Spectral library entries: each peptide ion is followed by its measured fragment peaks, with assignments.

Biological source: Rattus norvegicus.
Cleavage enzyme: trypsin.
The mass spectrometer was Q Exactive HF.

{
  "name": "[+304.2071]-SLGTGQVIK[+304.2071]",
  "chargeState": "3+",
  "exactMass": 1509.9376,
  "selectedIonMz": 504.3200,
  "ms2": [[110.071,2],[113.071,2],[141.066,6,"int GT-H2O"],[159.076,5,"int GT"],[169.061,2],[176.103,2],[183.113,4],[185.165,6],[186.087,15,"int GQ"],[198.087,1],[200.139,2],[215.114,2],[230.170,6],[233.180,3],[240.134,5],[268.126,1],[287.135,3,"int TGQ"],[305.215,6,"tag ion"],[326.146,3],[329.695,1],[359.721,1],[374.236,3],[388.288,3],[392.247,18,"b1"],[450.317,5],[451.320,100,"y1"],[461.304,2],[477.335,3,"a2"],[487.320,3,"b2-H2O"],[490.294,3],[550.389,1],[561.349,2],[562.352,40,"b3"],[563.402,4],[564.404,99,"y2"],[617.394,9],[619.374,4],[635.405,9,"a4"],[645.389,20,"b4-H2O"],[656.371,1],[662.397,1],[663.400,42,"b4"],[663.473,23,"y3"],[674.413,13],[692.425,1,"a5"],[702.411,24,"b5-H2O"],[719.424,1],[719.438,30],[720.421,29,"b5"],[737.448,12],[773.521,2,"y4-H2O"],[774.504,2,"y4-NH3"],[786.443,8],[802.476,2],[820.485,18,"a6"],[830.469,17,"b6-H2O"],[847.480,3],[848.480,71,"b6"],[884.515,3],[902.528,2],[919.554,2,"a7"],[930.522,2,"b7-NH3"],[947.548,11,"b7"],[1350.778,2]]
}
Probability: 99%

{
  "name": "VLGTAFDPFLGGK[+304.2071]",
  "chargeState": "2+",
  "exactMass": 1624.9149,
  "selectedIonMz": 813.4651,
  "ms2": [[120.081,11,"immonium F"],[141.066,2,"int GT-H2O"],[145.097,2,"int TA-CO"],[159.076,3,"int GT"],[159.092,3],[171.113,2,"int LG"],[173.092,4,"int TA"],[185.165,14,"a2"],[191.118,2,"int AF-CO"],[212.103,13,"int GTA-H2O"],[213.160,12,"b2"],[217.134,9,"int PF-CO"],[219.113,3,"int AF"],[230.114,3,"int GTA"],[230.170,6],[245.128,12,"int PF"],[254.150,6,"int LGT-H2O"],[263.103,2,"int FD"],[270.180,6,"b3"],[272.160,5,"int LGT"],[305.214,4,"tag ion"],[325.187,7],[326.206,3],[329.182,3],[334.140,7,"int AFD"],[343.197,5,"int LGTA"],[353.218,6,"b4-H2O"],[358.212,5,"int PFL"],[360.155,5,"int FDP"],[371.228,4,"b4"],[388.288,3],[396.261,3],[397.244,3],[414.271,4,"a5"],[424.255,5,"b5-H2O"],[435.187,3,"int TAFD"],[442.266,3,"b5"],[445.244,2],[451.320,13,"y1"],[461.788,7,"y6++"],[472.255,3,"int PFLGG"],[474.198,6],[492.209,4],[508.342,19,"y2"],[564.360,3],[565.363,76,"y3"],[571.324,2,"b6-H2O"],[587.283,3],[605.292,3],[645.427,2],[678.447,37,"y4"],[686.351,3,"b7-H2O"],[693.405,3],[704.361,2,"b7"],[825.515,15,"y5"],[904.557,3],[921.566,2],[922.568,100,"y6"],[945.539,3],[1037.595,18,"y7"],[1057.618,2],[1171.704,5],[1184.664,10,"y8"],[1255.701,4,"y9"]]
}
Probability: 99%

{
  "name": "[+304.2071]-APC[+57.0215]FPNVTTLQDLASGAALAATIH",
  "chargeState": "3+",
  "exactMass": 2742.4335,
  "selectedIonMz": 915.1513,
  "ms2": [[110.071,7,"immonium H"],[120.081,14,"immonium F"],[156.077,24,"y1"],[184.108,4,"int PN-CO"],[185.092,4],[187.144,4],[212.103,20,"int PN"],[242.150,2,"int LQ"],[244.093,5,"int QD"],[266.150,4],[269.161,6,"y2"],[283.178,4],[311.173,10,"int PNV"],[339.203,3],[348.257,6,"a1"],[357.176,8,"int LQD"],[370.209,8,"y3"],[376.252,27,"b1"],[394.209,6],[412.219,3,"int PNVT"],[441.247,10,"y4"],[450.317,3],[451.320,4],[471.256,4],[512.283,9,"y5"],[521.354,5],[542.293,3],[542.326,4],[559.272,3],[587.308,3],[620.423,4],[625.330,5],[625.368,5,"y6"],[633.335,24,"b3"],[689.394,9],[696.408,5,"y7"],[715.323,4,"int PC[+57.0215]FPNV"],[738.414,3],[752.409,17,"a4"],[767.442,3,"y8"],[779.401,3],[780.403,100,"b4"],[824.464,10,"y9"],[869.436,4],[877.456,3,"b5"],[911.495,13,"y10"],[982.532,13,"y11"],[991.499,31,"b6"],[1062.573,8,"a7"],[1090.568,60,"b7"],[1095.615,6,"y12"],[1173.602,3,"b8-H2O"],[1191.615,17,"b8"],[1210.644,7,"y13"],[1225.662,3],[1239.616,3],[1256.640,9],[1274.654,17,"b9-H2O"],[1292.661,6,"b9"],[1321.677,5,"y14-NH3"],[1338.702,4,"y14"],[1387.735,5,"b10-H2O"],[1387.750,4],[1405.749,4,"b10"]]
}
Probability: 99%